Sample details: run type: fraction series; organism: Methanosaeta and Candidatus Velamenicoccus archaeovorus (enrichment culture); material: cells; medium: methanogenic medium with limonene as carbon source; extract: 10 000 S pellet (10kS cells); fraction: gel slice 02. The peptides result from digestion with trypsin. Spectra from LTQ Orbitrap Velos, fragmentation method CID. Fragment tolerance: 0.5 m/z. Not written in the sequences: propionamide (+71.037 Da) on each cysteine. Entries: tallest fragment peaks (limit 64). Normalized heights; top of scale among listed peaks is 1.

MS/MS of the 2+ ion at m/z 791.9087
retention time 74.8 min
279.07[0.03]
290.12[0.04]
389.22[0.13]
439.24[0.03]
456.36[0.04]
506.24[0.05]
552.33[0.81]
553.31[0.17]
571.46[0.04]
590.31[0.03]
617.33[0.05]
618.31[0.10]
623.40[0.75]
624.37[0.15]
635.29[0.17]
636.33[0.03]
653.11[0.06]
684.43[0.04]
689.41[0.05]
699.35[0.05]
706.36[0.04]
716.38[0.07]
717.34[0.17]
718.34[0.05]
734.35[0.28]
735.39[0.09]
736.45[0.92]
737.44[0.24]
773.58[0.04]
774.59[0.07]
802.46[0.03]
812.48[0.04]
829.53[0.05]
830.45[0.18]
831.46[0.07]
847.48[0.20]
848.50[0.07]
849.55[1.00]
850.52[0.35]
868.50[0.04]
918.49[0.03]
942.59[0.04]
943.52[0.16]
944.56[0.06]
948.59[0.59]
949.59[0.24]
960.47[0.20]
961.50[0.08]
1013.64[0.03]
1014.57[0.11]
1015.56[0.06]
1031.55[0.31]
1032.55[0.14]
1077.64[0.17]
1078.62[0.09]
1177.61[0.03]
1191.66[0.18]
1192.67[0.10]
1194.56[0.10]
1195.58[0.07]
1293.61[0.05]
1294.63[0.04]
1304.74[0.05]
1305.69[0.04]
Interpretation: YDLNEVILAYVDR, 0.99
Calculated mass: 1581.8039 Da; Precursor mass error: -0.6 ppm; Explained intensity: 93%; Backbone bonds with an ion: 10 of 12; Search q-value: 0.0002; Observed mass: 1581.803 Da; Residues whose order the peaks leave open: Y1-D2, D12-R13
Fragment assignments: y7 849.55; y6 736.45; y4 552.33; y5 623.40; y8 948.59; y7 13C 850.52; b9 1031.55; b6 734.35; y8 13C 949.59; y6 13C 737.44; b8 960.47; b7 847.48; b7-NH3 830.45; y10 1191.66; y9 1077.64; b6-NH3 717.34; y4 13C 553.31; b5 635.29; b8-NH3 943.52; y5 13C 624.37; b9 13C 1032.55; y3 389.22; b9-NH3 1014.57; b5-NH3 618.31; b10 1194.56; y10 13C 1192.67; y9 13C 1078.62; b6 13C 735.39; b8 13C 961.50; b10 13C 1195.58; b7 13C 848.50; b6-H2O 716.38; y11 2+ 653.11; b8-NH3 13C 944.56; b9-NH3 13C 1015.56; y11 1304.74; b7-H2O 829.53; b11 1293.61; b4 506.24; b5-H2O 617.33; y11 13C 1305.69; y2 290.12; a6 706.36; b11 13C 1294.63; b8-H2O 942.59; b2 279.07; b9-H2O 1013.64; b10-NH3 1177.61; b5 13C 636.33